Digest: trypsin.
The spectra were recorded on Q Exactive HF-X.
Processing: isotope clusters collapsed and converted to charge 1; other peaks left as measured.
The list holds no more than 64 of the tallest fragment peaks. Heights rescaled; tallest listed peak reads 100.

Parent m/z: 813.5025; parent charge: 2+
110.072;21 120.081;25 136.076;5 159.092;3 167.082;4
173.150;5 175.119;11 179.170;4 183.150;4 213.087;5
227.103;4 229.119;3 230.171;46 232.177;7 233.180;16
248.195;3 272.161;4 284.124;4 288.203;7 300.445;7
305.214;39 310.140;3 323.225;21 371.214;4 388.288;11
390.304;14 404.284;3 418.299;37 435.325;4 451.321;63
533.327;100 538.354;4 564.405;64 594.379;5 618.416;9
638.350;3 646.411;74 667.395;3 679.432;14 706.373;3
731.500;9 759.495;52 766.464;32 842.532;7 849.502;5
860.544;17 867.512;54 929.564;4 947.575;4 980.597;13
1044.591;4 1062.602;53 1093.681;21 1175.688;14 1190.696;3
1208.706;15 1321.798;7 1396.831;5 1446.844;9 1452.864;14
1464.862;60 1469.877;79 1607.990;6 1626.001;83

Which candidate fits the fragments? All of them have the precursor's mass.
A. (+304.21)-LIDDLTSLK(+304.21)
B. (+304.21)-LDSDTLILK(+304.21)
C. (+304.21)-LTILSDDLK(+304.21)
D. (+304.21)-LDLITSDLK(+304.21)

D
The b and y ion matches total 8 for A, 8 for B, 8 for C and 16 for D.

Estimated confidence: firm
Marked peaks: {"229.12": "DL internal", "305.21": "intact tag", "390.30": "a1+", "418.30": "b1+", "451.32": "y1+", "533.33": "b2+", "564.41": "y2+", "618.42": "a3+", "646.41": "b3+", "679.43": "y3+", "731.50": "a4+", "759.50": "b4+", "766.46": "y4+", "842.53": "b5-H2O+", "849.50": "y5-H2O+", "860.54": "b5+", "867.51": "y5+", "929.56": "b6-H2O+", "947.58": "b6+", "980.60": "y6+", "1044.59": "b7-H2O+", "1062.60": "b7+", "1093.68": "y7+", "1175.69": "b8+", "1190.70": "y8-H2O+", "1208.71": "y8+", "1626.00": "p+"}